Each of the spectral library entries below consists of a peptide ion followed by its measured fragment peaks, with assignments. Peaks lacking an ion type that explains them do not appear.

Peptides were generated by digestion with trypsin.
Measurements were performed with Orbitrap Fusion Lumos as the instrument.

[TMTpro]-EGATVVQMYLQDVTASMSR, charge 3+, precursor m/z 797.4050
```
peak_mz=136.08 | I=13 | id=imm(Y)
peak_mz=175.12 | I=5 | id=y1
peak_mz=228.13 | I=16 | id=VQ internal
peak_mz=244.09 | I=6 | id=QD internal
peak_mz=245.12 | I=4 | id=y2-NH3
peak_mz=260.11 | I=4 | id=QM internal
peak_mz=262.15 | I=5 | id=y2
peak_mz=267.12 | I=5 | id=MY-CO internal
peak_mz=295.11 | I=4 | id=MY internal
peak_mz=357.18 | I=7 | id=LQD internal
peak_mz=359.17 | I=3 | id=VQM internal
peak_mz=393.19 | I=7 | id=y3
peak_mz=423.17 | I=5 | id=QMY internal
peak_mz=434.26 | I=3 | id=b1
peak_mz=480.22 | I=20 | id=y4
peak_mz=551.26 | I=16 | id=y5
peak_mz=562.31 | I=15 | id=b3
peak_mz=635.28 | I=3 | id=y6-NH3
peak_mz=645.35 | I=35 | id=b4-H2O
peak_mz=652.31 | I=28 | id=y6
peak_mz=663.36 | I=59 | id=b4
peak_mz=734.43 | I=8 | id=a5
peak_mz=744.42 | I=16 | id=b5-H2O
peak_mz=751.37 | I=33 | id=y7
peak_mz=762.43 | I=100 | id=b5
peak_mz=861.50 | I=42 | id=b6
peak_mz=866.40 | I=38 | id=y8
peak_mz=961.56 | I=3 | id=a7
peak_mz=976.45 | I=5 | id=y9-H2O
peak_mz=977.44 | I=10 | id=y9-NH3
peak_mz=989.55 | I=31 | id=b7
peak_mz=994.46 | I=41 | id=y9
peak_mz=1107.54 | I=32 | id=y10
peak_mz=1120.59 | I=13 | id=b8
peak_mz=1270.60 | I=22 | id=y11
peak_mz=1283.66 | I=3 | id=b9
peak_mz=1401.64 | I=11 | id=y12
peak_mz=1512.68 | I=4 | id=y13-NH3
```
Match probability: 0.99

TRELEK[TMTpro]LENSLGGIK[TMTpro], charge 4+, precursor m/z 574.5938
```
peak_mz=202.08 | I=3 | id=NS internal
peak_mz=228.13 | I=2 | id=LGG internal
peak_mz=243.13 | I=2 | id=EL internal
peak_mz=282.71 | I=3 | id=y2 2+
peak_mz=305.21 | I=7 | id=tag ion
peak_mz=313.11 | I=4 | id=ENS-H2O internal
peak_mz=315.17 | I=3 | id=b5 2+
peak_mz=331.12 | I=1 | id=ENS internal
peak_mz=354.55 | I=1 | id=b6 3+
peak_mz=357.18 | I=2 | id=LEN internal
peak_mz=387.20 | I=2 | id=b3
peak_mz=451.32 | I=100 | id=y1
peak_mz=502.28 | I=6 | id=b10 3+
peak_mz=531.32 | I=39 | id=b6 2+
peak_mz=564.40 | I=9 | id=y2
peak_mz=587.86 | I=32 | id=b7 2+
peak_mz=621.42 | I=13 | id=y3
peak_mz=629.33 | I=6 | id=b5
peak_mz=652.38 | I=33 | id=b8 2+
peak_mz=678.45 | I=50 | id=y4
peak_mz=709.40 | I=29 | id=b9 2+
peak_mz=743.91 | I=29 | id=b10-H2O 2+
peak_mz=752.92 | I=45 | id=b10 2+
peak_mz=800.45 | I=3 | id=b11-H2O 2+
peak_mz=809.46 | I=6 | id=b11 2+
peak_mz=837.97 | I=12 | id=b12 2+
peak_mz=857.97 | I=3 | id=b13-NH3 2+
peak_mz=866.48 | I=25 | id=b13 2+
```
Match probability: 0.99

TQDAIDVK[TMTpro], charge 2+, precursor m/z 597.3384
```
peak_mz=230.11 | I=26 | id=b2
peak_mz=305.21 | I=43 | id=tag ion
peak_mz=345.14 | I=42 | id=b3
peak_mz=416.18 | I=20 | id=b4
peak_mz=451.32 | I=100 | id=y1
peak_mz=550.39 | I=44 | id=y2
peak_mz=647.40 | I=56 | id=y3-H2O
peak_mz=665.42 | I=62 | id=y3
peak_mz=778.50 | I=27 | id=y4
peak_mz=849.54 | I=9 | id=y5
peak_mz=964.56 | I=15 | id=y6
```
Match probability: 0.99